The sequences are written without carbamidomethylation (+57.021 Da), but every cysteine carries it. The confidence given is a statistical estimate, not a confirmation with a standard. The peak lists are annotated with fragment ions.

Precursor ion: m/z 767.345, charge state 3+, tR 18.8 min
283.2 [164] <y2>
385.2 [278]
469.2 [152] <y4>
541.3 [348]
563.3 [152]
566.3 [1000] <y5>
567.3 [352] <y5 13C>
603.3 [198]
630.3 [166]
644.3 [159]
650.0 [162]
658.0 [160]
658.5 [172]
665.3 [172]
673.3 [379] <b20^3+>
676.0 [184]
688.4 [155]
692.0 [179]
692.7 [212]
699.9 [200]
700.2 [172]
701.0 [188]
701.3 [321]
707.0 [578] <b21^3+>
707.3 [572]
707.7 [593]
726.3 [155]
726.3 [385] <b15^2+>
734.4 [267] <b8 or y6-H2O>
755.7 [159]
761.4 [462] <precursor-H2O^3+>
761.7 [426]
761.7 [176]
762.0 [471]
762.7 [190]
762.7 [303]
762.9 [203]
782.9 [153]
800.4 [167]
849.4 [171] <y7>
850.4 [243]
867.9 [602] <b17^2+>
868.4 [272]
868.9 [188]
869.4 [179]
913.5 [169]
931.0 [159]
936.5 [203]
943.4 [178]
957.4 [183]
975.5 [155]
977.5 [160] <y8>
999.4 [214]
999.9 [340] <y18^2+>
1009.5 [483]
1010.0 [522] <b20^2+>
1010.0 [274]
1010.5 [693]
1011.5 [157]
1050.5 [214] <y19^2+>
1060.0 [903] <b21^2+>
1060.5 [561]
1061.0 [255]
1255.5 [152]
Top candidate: SGGTSQDTKASESSKPWPDATY
Confidence: probable, 90%
Modified residues: none
Calculated mass: 2299.0240 Da
Bonds covered: 8 of 21
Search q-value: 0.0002
Protein match: Thyroid hormone receptor-associated protein 3 (THRAP3, Q9Y2W1)
Species: Homo sapiens
Residues the ladder does not order: S1-G3, S5-S14, P16-W17, D19-A20

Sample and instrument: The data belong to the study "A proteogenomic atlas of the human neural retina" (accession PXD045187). The sample under study is from Homo sapiens. The protease used was chymotrypsin. The peptides were measured on timsTOF Pro 2. Expect fragment mass errors of up to 0.5 m/z.